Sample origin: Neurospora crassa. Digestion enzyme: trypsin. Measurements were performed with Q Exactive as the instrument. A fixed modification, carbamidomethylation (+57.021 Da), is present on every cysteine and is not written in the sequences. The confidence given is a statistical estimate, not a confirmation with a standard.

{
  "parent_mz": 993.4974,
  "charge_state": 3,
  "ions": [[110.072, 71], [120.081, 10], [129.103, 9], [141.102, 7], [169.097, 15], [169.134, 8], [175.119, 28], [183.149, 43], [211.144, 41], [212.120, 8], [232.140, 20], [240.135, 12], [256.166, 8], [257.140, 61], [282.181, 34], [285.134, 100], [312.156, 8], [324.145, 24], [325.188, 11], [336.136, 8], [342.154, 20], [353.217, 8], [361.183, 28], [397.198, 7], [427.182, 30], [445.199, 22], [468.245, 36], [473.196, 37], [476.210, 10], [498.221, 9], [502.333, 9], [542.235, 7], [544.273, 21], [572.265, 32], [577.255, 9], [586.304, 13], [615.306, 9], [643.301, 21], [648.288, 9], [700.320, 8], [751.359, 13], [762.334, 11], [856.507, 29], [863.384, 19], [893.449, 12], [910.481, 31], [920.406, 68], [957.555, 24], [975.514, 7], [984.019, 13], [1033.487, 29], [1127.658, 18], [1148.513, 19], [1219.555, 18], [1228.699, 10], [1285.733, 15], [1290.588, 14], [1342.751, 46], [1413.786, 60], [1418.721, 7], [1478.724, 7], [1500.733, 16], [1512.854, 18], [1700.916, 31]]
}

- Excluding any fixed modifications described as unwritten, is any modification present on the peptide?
  No, nothing to report.

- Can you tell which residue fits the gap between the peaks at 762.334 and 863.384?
  The gap comes to 101.050. The residue that fits is threonine (T), residue mass 101.048.

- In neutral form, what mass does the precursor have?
  2977.470 Da. Working: subtract the proton mass 1.00728 from the m/z, then multiply by 3.

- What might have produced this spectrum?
  VGVLGCPNLPVDDAAPLAADIGTNATDEGR (prob. 0.90)

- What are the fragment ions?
  129.10 a2
175.12 y1
232.14 y2
240.14 int. AAP
256.17 b3
282.18 int. APL
312.16 int. PVD
325.19 int. PNL
353.22 int. AAPL
361.18 y3
427.18 int. PVDD
468.25 int. PLAAD
476.21 y4
498.22 int. PVDDA
577.26 y5
586.30 b6
648.29 y6
762.33 y7
863.38 y8
893.45 b9-NH3
910.48 b9
920.41 y9
1033.49 y10
1148.51 y11
1219.56 y12
1290.59 y13
1478.72 b15
1500.73 y15

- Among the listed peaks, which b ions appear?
  b3, b6, b9 and b15.

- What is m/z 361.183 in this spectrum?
  The peak at m/z 361.183 is the ion y3, which here means the last 3 residues (EGR), charge 1+.

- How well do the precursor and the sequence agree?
  Calculation gives m/z 993.4890, hence an error of +8.5 ppm.

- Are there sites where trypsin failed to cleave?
  No, none.